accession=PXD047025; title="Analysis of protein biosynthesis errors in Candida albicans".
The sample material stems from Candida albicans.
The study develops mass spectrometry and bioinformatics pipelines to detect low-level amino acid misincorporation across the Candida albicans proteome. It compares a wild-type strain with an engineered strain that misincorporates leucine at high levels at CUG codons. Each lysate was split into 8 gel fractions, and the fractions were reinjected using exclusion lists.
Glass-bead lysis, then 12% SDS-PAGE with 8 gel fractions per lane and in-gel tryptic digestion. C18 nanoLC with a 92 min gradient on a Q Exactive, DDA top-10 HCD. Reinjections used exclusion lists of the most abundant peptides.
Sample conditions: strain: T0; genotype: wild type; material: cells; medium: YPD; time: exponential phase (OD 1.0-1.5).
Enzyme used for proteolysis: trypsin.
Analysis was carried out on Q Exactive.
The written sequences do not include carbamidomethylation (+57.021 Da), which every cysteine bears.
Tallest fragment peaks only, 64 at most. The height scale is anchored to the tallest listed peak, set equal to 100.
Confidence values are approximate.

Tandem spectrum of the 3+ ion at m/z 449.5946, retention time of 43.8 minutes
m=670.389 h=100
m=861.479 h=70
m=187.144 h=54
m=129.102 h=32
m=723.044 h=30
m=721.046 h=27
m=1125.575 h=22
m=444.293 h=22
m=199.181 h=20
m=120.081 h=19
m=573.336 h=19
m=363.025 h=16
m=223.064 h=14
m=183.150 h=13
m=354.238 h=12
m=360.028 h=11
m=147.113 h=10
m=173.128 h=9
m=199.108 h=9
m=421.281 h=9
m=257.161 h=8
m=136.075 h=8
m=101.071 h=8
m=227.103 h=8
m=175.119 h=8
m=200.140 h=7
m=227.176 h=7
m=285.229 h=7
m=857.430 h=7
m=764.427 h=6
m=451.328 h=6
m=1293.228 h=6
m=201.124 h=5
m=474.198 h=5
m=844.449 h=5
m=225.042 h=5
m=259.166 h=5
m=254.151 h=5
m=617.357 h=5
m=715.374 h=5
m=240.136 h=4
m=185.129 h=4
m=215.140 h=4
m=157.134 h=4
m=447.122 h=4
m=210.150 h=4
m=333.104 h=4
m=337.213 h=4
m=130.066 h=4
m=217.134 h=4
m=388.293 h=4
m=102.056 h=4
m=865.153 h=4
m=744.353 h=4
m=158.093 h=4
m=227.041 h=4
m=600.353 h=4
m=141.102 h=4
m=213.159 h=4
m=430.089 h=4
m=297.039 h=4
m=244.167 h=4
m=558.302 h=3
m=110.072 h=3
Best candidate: TIASLPFNDKLK [0.99]
PTMs: none
Error: +1.1 ppm
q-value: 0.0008
Neutral mass: 1345.762 Da
Assignments:
- 120.081: immonium F
- 129.102: y1-H2O
- 147.113: y1
- 187.144: a2
- 215.140: b2
- 388.293: y3
- 474.198: internal PFND
- 558.302: y10-NH3²⁺
- 617.357: y5
- 715.374: internal PFNDKL
- 764.427: y6
- 844.449: b8
- 861.479: y7